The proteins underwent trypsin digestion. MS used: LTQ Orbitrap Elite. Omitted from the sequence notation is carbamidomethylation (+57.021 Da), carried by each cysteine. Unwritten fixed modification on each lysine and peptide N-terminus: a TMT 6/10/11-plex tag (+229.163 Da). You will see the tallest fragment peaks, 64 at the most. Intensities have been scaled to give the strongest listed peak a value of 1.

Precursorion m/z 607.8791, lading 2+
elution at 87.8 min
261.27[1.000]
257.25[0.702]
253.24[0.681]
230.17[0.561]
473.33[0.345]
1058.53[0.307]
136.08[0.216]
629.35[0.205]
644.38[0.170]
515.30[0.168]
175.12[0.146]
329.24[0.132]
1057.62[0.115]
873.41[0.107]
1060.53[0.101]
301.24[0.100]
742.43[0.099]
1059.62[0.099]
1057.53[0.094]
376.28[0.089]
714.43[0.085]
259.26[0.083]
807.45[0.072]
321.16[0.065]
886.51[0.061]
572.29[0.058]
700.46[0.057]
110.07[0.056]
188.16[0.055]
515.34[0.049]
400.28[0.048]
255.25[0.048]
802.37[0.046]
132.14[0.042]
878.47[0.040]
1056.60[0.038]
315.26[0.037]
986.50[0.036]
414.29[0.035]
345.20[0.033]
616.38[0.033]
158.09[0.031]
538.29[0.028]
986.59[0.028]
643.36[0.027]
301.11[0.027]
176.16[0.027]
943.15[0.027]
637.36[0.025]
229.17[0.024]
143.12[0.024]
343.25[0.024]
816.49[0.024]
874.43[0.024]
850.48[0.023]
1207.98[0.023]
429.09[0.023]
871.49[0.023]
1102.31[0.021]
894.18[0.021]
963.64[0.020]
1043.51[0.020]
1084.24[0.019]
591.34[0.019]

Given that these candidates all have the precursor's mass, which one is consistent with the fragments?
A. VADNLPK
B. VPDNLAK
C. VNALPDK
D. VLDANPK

Best fit: A
How many b and y ions match? 9 for A, 3 for B, 3 for C and 5 for D.

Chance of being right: 95%
Explained peaks:
* 376.28 = y1
* 473.33 = y2
* 700.46 = y4
* 886.51 = y6
* 329.24 = b1
* 400.28 = b2
* 515.30 = b3
* 629.35 = b4
* 742.43 = b5
* 301.24 = a1
* 714.43 = a5
* 230.17 = intact tag